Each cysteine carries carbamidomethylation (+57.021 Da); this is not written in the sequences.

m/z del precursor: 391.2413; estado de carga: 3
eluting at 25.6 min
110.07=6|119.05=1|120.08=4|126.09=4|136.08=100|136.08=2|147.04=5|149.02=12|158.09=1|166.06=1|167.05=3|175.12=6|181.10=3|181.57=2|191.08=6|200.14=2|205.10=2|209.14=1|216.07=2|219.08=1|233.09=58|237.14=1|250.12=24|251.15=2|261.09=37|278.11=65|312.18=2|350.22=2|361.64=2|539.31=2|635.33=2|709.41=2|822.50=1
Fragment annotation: y1 +R (175.12), y2 +H (312.18), y4 +NI (539.31), y5 +K[Acetyl] (709.41), y6 +L (822.50), b2 +IH (251.15), b3 +V (350.22), y1-NH3 (158.09), Imm-H (110.07), Imm-K(ac)-NH3 (126.09)
Suggested sequence: IHVLK[Acetyl]NIHR - highly likely, 90%
Formula: C53H90N18O12 | Calculated mass: 1170.6986 Da | Precursor error: +3.0 ppm | Cleavages seen: 6 of 8 | From protein: U3 small nucleolar RNA-associated protein 21 (UTP21, Q06078) | Protein positions: 284-292 | Taxon: Saccharomyces cerevisiae | Observed mass: 1170.702 Da

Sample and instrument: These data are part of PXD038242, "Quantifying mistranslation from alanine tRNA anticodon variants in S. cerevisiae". Species: Saccharomyces cerevisiae. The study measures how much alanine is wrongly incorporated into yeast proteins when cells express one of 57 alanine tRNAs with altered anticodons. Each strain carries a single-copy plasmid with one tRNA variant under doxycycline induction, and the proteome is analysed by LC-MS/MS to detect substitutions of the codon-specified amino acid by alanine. Sample conditions: material: cells; medium: medium lacking leucine and uracil. Digestion of the proteins employed trypsin. Acquisition details: instrument Orbitrap Eclipse, fragmentation HCD.